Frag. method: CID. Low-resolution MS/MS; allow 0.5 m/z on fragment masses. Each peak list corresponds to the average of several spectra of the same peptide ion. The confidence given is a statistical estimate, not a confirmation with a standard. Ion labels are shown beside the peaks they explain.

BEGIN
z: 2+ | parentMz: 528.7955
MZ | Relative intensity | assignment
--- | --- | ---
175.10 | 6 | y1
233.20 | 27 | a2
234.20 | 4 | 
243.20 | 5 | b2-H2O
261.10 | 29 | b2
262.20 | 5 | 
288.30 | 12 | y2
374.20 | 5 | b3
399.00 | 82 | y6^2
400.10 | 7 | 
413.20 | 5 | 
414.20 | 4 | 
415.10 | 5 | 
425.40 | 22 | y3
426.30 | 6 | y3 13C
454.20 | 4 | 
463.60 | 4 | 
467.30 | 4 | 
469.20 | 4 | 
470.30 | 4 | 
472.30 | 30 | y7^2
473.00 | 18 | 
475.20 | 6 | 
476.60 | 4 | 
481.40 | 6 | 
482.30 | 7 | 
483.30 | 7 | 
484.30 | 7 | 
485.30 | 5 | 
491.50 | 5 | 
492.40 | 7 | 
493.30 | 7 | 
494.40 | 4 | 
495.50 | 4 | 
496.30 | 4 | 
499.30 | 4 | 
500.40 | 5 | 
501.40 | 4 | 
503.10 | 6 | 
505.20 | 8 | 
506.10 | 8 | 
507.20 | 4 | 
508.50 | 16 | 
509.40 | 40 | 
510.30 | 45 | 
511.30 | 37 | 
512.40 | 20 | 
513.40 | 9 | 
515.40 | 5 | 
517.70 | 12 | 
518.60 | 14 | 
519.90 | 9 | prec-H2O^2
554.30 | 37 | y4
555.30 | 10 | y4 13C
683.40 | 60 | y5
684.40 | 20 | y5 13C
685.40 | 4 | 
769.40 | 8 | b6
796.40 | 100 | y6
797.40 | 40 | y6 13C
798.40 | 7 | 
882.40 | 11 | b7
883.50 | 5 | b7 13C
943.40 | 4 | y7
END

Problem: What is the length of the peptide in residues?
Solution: 8 residues.

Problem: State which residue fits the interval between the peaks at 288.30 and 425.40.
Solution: A gap of 137.10 fits histidine (H), residue mass 137.06.

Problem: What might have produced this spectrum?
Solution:
#1 LFLEEHIR [0.99]